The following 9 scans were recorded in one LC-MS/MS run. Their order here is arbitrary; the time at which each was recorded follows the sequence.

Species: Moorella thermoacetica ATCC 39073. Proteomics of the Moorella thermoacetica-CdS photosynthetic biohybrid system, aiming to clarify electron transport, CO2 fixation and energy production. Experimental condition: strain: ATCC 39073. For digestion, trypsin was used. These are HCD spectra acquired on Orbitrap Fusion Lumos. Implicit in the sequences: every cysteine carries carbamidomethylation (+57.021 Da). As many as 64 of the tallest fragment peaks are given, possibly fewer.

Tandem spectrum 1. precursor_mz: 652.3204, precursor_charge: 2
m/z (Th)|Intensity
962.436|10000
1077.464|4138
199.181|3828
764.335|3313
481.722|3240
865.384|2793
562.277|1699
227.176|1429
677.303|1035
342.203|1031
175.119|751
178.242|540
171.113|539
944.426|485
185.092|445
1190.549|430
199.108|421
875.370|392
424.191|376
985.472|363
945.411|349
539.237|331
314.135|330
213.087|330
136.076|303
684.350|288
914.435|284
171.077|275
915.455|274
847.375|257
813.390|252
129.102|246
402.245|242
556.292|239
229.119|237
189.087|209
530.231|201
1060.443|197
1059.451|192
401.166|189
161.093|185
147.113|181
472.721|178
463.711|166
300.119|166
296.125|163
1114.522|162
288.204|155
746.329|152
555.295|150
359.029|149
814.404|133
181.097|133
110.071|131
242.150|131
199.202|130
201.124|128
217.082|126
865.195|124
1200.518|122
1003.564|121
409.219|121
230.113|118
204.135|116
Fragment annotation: 175.119 is y1 +R; 288.204 is y2 +L; 402.245 is y3 +N; 562.277 is y4 +C; 677.303 is y5 +D; 764.335 is y6 +S; 865.384 is y7 +T; 962.436 is y8 +P; 481.722 is y8^2; 1077.464 is y9 +D; 539.237 is y9^2; 1190.549 is y10 +L; 227.176 is b2 +LL; 342.203 is b3 +D; 746.329 is y6-H2O; 847.375 is y7-H2O; 424.191 is y7-H2O^2; 944.426 is y8-H2O; 945.411 is y8-NH3; 472.721 is y8-H2O^2; 1059.451 is y9-H2O; 1060.443 is y9-NH3; 530.231 is y9-H2O^2; 199.181 is a2; 161.093 is int. TS-CO; 171.077 is int. TS-H2O; 171.113 is int. PT-CO; 181.097 is int. PT-H2O; 185.092 is int. DP-CO; 189.087 is int. TS; 199.108 is int. PT; 201.124 is int. LD-CO; 213.087 is int. DP; 229.119 is int. LD; 296.125 is int. DPT-H2O; 314.135 is int. DPT; 401.166 is int. DPTS
Peptide candidates:
1) LLDPTSDCNLR (0.99)
RT (min): 44.1

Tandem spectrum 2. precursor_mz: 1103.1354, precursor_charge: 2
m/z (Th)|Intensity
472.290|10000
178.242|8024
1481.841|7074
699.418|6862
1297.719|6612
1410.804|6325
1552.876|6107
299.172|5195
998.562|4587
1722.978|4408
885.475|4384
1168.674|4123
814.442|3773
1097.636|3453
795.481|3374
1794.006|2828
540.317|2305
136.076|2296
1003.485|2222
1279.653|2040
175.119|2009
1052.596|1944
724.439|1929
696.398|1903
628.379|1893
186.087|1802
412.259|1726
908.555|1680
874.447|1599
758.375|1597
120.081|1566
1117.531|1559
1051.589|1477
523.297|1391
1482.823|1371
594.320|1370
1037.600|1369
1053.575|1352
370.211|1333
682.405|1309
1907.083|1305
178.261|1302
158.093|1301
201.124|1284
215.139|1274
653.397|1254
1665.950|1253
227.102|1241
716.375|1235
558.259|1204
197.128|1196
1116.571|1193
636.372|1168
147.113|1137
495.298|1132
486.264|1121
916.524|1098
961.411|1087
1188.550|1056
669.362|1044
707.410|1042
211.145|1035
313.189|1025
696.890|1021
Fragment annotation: 175.119 is y1 +R; 472.290 is y4 +PVT; 628.379 is y6 +GV; 699.418 is y7 +A; 814.442 is y8 +D; 885.475 is y9 +A; 998.562 is y10 +L; 1097.636 is y11 +V; 1168.674 is y12 +A; 1297.719 is y13 +E; 1410.804 is y14 +L; 1481.841 is y15 +A; 1552.876 is y16 +A; 1665.950 is y17 +L; 1722.978 is y18 +G; 1794.006 is y19 +A; 1907.083 is y20 +L; 186.087 is b2 +NA; 299.172 is b3 +I; 412.259 is b4 +L; 540.317 is b6 +AG; 653.397 is b7 +L; 724.439 is b8 +A; 795.481 is b9 +A; 908.555 is b10 +L; 1037.600 is b11 +E; 696.890 is y14-H2O^2; 523.297 is b6-NH3; 636.372 is b7-NH3; 707.410 is b8-NH3; 158.093 is a2; 197.128 is int. VP; 201.124 is int. VT; 313.189 is int. AGLA
Peptide candidates:
1) NAILAGLAALEAVLADAGVPVTR (0.99)
RT (min): 108.4

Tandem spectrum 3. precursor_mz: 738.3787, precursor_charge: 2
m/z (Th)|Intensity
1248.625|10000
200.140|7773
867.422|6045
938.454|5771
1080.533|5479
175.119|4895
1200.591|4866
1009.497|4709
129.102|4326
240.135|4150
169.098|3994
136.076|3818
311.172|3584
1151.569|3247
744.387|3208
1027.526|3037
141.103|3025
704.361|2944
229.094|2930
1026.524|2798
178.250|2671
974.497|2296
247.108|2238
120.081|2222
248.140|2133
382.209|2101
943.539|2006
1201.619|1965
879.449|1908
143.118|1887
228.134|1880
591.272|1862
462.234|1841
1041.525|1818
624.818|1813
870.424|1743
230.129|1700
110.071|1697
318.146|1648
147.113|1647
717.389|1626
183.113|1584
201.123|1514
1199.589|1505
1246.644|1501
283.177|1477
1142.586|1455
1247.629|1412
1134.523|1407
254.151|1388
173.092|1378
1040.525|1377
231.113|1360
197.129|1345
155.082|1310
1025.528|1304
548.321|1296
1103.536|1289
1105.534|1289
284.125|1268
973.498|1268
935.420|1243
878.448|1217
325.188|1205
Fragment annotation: 175.119 is y1 +R; 462.234 is y4 +EAS; 591.272 is y5 +E; 704.361 is y6 +L; 867.422 is y7 +Y; 938.454 is y8 +A; 1009.497 is y9 +A; 1080.533 is y10 +A; 1151.569 is y11 +A; 1248.625 is y12 +P; 624.818 is y12^2; 228.134 is b2 +NL; 325.188 is b3 +P; 200.140 is a2; 240.135 is int. PAA; 311.172 is int. PAAA; 382.209 is int. PAAAA; 136.076 is Y immonium
Peptide candidates:
1) NLPAAAAYLEEASR (0.99)
RT (min): 80.0

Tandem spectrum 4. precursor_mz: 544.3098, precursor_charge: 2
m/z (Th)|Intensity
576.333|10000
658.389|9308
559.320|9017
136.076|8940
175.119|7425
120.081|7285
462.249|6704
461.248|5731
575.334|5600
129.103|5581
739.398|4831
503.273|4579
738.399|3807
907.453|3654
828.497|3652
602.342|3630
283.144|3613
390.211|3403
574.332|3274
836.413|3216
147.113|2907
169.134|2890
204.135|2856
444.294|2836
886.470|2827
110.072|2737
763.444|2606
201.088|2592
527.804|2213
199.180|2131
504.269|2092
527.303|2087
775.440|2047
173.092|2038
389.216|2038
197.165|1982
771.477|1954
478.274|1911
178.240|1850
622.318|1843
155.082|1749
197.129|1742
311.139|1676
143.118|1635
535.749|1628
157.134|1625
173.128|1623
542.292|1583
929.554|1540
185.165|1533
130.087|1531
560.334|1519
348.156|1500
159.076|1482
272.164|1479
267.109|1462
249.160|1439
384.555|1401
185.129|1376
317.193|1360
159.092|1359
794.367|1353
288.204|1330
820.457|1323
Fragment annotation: 175.119 is y1 +R; 288.204 is y2 +L; 444.294 is y4 +GV; 559.320 is y5 +N[Deamidated]; 658.389 is y6 +V; 771.477 is y7 +L; 828.497 is y8 +G; 929.554 is y9 +T; 159.076 is b2 +GT; 542.292 is y5-NH3; 272.164 is int. TGL
Peptide candidates:
1) GTTGLVN[Deamidated]GVLR (0.98)
RT (min): 47.9

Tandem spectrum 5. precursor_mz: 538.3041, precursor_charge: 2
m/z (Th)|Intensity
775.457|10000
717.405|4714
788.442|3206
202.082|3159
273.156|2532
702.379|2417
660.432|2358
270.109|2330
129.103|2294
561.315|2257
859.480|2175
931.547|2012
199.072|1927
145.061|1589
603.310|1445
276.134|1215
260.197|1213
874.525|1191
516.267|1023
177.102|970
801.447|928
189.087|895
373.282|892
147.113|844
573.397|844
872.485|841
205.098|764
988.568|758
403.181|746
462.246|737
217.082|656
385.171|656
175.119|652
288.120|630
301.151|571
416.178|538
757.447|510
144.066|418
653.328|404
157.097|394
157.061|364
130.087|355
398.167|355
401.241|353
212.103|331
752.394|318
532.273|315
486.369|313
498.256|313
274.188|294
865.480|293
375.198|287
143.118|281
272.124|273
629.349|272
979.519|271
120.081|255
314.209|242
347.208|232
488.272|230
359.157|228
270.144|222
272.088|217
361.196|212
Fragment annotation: 147.113 is y1 +K; 260.197 is y2 +L; 373.282 is y3 +L; 486.369 is y4 +L; 573.397 is y5 +S; 660.432 is y6 +S; 775.457 is y7 +D; 874.525 is y8 +V; 931.547 is y9 +G; 988.568 is y10 +G; 145.061 is b2 +SG; 202.082 is b3 +G; 301.151 is b4 +V; 416.178 is b5 +D; 129.103 is y1-H2O; 130.087 is y1-NH3; 757.447 is y7-H2O; 398.167 is b5-H2O; 273.156 is a4; 272.124 is int. GVD; 314.209 is int. SLL; 359.157 is int. GVDS; 401.241 is int. SSLL; 403.181 is int. DSSL
Peptide candidates:
1) SGGVDSSLLLK (0.99)
RT (min): 51.2

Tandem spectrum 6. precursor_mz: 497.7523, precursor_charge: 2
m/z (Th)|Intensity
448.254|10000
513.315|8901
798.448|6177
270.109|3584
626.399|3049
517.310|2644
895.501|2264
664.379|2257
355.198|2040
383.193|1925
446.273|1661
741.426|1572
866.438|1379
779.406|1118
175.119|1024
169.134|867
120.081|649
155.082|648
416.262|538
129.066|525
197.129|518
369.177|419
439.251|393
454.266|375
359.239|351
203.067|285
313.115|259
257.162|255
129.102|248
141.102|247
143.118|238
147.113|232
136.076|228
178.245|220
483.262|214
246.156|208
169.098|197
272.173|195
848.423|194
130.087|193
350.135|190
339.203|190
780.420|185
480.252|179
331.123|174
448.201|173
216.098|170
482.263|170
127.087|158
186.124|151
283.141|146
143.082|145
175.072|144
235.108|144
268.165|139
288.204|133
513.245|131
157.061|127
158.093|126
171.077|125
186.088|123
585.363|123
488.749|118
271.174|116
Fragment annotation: 175.119 is y1 +R; 288.204 is y2 +L; 359.239 is y3 +A; 446.273 is y4 +S; 517.310 is y5 +A; 664.379 is y6 +F; 779.406 is y7 +D; 866.438 is y8 +S; 129.066 is b2 +GA; 216.098 is b3 +S; 331.123 is b4 +D; 158.093 is y1-NH3; 271.174 is y2-NH3; 848.423 is y8-H2O; 313.115 is b4-H2O; 488.749 is parent-H2O^2; 350.135 is int. SDF; 120.081 is F immonium
Peptide candidates:
1) GASDFASALR (0.99)
RT (min): 47.8

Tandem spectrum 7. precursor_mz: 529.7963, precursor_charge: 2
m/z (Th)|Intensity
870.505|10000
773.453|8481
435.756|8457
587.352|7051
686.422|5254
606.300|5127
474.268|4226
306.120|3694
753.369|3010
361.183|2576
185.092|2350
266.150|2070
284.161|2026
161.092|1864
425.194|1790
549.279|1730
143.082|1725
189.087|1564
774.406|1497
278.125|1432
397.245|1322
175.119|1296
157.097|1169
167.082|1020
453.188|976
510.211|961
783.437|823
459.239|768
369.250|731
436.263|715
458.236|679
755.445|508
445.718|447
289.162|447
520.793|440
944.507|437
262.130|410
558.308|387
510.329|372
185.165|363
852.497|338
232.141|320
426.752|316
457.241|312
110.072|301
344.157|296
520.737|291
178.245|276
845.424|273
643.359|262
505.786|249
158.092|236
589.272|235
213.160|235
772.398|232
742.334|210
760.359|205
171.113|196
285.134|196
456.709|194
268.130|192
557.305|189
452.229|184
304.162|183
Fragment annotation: 175.119 is y1 +R; 304.162 is y2 +E; 361.183 is y3 +G; 474.268 is y4 +I; 587.352 is y5 +I; 686.422 is y6 +V; 773.453 is y7 +S; 870.505 is y8 +P; 435.756 is y8^2; 189.087 is b2 +ST; 158.092 is y1-NH3; 344.157 is y3-NH3; 457.241 is y4-NH3; 755.445 is y7-H2O; 852.497 is y8-H2O; 426.752 is y8-H2O^2; 268.130 is b3-H2O; 161.092 is a2; 520.793 is parent-H2O^2; 157.097 is int. PS-CO; 167.082 is int. PS-H2O; 171.113 is int. IG; 185.092 is int. PS; 185.165 is int. VI-CO; 213.160 is int. VI; 266.150 is int. PSV-H2O; 284.161 is int. PSV; 397.245 is int. PSVI; 510.329 is int. PSVII
Peptide candidates:
1) STPSVIIGER (0.99)
RT (min): 35.1

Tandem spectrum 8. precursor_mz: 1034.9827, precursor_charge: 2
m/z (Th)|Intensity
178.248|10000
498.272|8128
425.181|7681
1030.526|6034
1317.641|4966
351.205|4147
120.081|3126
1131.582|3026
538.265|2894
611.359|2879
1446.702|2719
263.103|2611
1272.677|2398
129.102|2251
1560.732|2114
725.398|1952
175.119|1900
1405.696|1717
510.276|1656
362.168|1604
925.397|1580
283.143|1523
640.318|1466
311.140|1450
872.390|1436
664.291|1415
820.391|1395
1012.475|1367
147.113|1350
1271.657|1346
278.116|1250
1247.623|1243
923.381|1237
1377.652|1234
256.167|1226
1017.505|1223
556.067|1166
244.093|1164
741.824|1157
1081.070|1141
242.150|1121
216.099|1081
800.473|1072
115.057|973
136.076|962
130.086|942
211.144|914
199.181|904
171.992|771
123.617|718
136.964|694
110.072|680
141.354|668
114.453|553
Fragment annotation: 664.291 is y6; 820.391 is y7 +R; 1030.526 is y9 +PL; 1131.582 is y10 +T; 1317.641 is y12 +GE; 1446.702 is y13 +E; 1560.732 is y14 +N; 263.103 is b2 +FD; 362.168 is b3 +V; 1405.696 is b12; 120.081 is F immonium
Peptide candidates:
1) FDVFNEGETPLRPGENTF (0.99)
RT (min): 95.9

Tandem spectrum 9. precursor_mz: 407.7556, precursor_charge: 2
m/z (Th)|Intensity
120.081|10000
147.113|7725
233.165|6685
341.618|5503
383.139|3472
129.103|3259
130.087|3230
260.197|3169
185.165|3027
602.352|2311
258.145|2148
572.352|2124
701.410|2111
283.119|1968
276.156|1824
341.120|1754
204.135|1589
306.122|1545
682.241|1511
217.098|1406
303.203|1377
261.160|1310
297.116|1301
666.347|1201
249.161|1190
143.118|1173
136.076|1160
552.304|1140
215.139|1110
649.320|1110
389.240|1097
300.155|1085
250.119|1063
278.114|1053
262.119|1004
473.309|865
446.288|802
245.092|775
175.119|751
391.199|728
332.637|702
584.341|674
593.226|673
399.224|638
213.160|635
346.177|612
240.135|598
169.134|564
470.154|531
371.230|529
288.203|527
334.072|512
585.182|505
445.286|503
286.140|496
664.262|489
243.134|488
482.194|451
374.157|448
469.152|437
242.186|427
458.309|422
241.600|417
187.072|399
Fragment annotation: 147.113 is y1 +K; 204.135 is y2 +G; 303.203 is y3 +V; 473.309 is y5 +GL; 602.352 is y6 +E; 213.160 is b2 +IV; 399.224 is b4 +EG; 129.103 is y1-H2O; 130.087 is y1-NH3; 584.341 is y6-H2O; 185.165 is a2; 371.230 is a4; 286.140 is int. VEG; 300.155 is int. EGL
Peptide candidates:
1) IVEGLVGK (0.99)
RT (min): 28.6